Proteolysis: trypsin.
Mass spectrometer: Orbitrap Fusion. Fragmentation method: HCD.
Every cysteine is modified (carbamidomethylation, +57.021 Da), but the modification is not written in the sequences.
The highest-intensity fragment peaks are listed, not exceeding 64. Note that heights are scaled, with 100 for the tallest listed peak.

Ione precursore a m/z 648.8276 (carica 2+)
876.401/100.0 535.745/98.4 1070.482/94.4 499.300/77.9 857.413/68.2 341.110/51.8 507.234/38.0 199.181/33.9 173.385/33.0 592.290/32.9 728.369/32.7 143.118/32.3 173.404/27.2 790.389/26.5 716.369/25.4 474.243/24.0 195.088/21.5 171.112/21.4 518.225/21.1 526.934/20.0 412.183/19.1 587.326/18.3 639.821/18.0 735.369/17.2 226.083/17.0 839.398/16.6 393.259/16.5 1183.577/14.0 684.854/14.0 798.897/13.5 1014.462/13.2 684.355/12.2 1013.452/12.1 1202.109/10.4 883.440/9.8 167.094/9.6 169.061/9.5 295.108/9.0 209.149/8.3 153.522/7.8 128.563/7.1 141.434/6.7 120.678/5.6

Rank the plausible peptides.
1) LIGHCELQGNR	0.99

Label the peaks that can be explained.
y4 (474.243), y5 (587.326), y6 (716.369), y7 (876.401), y8 (1013.452), y8 2+ (507.234), y9 (1070.482), y9 2+ (535.745), y10 (1183.577), y10 2+ (592.290), a2 (199.181), parent-H2O 2+ (639.821), internal IG-CO (143.118), internal GH-CO (167.094), internal IG (171.112), internal GH (195.088), y8 M+1 (1014.462)

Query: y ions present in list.
y4, y5, y6, y7, y8, y9 and y10.